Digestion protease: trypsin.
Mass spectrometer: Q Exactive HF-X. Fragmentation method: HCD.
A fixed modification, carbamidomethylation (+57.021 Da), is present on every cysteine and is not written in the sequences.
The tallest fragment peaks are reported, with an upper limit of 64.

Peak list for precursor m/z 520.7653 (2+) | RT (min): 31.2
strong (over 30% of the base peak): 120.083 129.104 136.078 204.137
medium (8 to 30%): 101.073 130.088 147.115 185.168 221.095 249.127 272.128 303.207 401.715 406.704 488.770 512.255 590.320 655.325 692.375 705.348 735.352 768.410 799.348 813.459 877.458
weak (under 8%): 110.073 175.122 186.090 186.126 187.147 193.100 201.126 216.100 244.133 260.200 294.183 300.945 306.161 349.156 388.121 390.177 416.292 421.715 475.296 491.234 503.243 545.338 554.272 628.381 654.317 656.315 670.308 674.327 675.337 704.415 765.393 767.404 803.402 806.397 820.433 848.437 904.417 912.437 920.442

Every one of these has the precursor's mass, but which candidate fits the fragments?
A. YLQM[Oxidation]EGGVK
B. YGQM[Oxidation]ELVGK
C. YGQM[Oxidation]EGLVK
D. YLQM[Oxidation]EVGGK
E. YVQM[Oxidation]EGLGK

Best fit: B
A count of matched b and y ions gives 3 for A, 10 for B, 8 for C, 3 for D and 3 for E.

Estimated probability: 99%
Annotated peaks: Imm-Q 101.073, y1-H2O 129.104, y1-NH3 130.088, Imm-Y 136.078, y1 147.115, y2-H2O 186.126, a2 193.100, y2 204.137, b2 221.095, y3 303.207, b3 349.156, internal M[Oxidation]EL 390.177, y7-H2O^2+ 401.715, y4 416.292, p-NH3^2+ 512.255, y5 545.338, b6-CH4SO 674.327, y6 692.375, y7-NH3 803.402, y8-CH4SO 813.459, y7 820.433, y8 877.458
Another precursor seems to contribute: M[Oxidation]KNTFNTDDTNLK [z=3] - y2 260.200, y4 475.296, b4 491.234, y5 590.320, y6 705.348, y7 806.397, y8 920.442